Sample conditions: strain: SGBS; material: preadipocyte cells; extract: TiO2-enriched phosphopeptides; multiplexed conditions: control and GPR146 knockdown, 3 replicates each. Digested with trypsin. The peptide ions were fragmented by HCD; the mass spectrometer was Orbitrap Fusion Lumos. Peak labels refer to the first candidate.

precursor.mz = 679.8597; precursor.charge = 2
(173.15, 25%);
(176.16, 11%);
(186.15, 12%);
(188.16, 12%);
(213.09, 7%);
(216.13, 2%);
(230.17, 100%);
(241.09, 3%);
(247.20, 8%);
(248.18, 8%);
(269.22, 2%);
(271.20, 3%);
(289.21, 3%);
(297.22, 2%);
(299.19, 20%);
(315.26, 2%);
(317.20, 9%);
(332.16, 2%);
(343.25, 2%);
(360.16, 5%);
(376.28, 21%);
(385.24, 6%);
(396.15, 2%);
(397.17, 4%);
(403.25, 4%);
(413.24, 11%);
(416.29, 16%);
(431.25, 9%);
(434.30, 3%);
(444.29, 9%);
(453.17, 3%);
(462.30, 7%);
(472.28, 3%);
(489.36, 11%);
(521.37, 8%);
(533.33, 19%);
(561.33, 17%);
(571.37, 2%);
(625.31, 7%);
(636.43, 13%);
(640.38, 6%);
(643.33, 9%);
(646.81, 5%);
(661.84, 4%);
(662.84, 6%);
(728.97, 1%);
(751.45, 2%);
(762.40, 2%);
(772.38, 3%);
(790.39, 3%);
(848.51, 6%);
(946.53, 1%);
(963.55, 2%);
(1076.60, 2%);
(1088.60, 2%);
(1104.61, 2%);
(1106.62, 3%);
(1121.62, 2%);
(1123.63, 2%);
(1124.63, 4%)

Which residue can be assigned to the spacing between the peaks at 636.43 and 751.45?
The gap equals 115.02 and corresponds to aspartate (D), which has a residue mass of 115.03.

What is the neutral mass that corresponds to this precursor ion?
1357.705 Da, found by subtracting 1.00728 from the m/z and multiplying the difference by 2.

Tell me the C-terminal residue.
That is lysine (K).

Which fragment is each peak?
- 230.17: whole tag
- 376.28: y1
- 636.43: y3
- 489.36: y2
- 413.24: b2-H3PO4
- 625.31: b4-H3PO4
- 848.51: y5
- 397.17: b1
- 772.38: b5-H3PO4
- 751.45: y4

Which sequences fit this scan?
1. [+229.1629]-S[+79.9663]NPDFLK[+229.1629]: almost certain, 99%